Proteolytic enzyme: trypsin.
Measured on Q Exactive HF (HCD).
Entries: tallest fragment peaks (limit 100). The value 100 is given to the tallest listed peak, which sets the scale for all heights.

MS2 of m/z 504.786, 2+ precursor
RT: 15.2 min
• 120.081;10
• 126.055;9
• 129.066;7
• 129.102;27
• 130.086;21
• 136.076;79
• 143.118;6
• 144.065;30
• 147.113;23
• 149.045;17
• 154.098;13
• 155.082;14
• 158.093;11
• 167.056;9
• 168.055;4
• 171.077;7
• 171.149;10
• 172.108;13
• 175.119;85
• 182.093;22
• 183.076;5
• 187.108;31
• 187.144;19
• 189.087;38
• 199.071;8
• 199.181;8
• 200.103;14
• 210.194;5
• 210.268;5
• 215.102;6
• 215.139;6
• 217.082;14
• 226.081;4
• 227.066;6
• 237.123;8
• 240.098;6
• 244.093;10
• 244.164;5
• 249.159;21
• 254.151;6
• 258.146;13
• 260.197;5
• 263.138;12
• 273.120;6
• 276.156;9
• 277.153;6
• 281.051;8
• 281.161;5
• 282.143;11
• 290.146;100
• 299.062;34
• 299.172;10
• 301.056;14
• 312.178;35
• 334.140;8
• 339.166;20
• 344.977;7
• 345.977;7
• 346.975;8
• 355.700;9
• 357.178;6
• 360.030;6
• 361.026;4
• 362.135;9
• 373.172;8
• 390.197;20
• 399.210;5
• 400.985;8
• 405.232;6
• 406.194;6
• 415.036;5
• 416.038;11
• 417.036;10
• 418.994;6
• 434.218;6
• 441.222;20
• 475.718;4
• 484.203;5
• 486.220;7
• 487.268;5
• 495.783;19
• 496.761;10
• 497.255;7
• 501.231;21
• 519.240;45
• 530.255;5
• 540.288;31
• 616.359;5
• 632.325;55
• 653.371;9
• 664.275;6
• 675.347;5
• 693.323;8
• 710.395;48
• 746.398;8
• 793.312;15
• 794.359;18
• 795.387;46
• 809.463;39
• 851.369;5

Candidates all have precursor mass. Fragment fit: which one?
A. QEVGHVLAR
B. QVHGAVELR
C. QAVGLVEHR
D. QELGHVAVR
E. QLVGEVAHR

Chosen: C (QAVGLVEHR). b and y ion matches: 2 for A, 1 for B, 11 for C, 1 for D and 2 for E.

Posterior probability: 99%
Fragment matches: y1 175.119 | y6 710.395 | y7 809.463 | y2 312.178 | y4 540.288 | b2-H2O 182.093 | b4-NH3 339.166 | y3 441.222 | precursor-H2O^2+ 495.783 | b2 200.103 | a2 172.108 | b3-NH3 282.143 | y1-NH3 158.093 | b3 299.172 | y6^2+ 355.700 | y5 653.371 | y7^2+ 405.232 | b2-NH3 183.076 | b3-H2O 281.161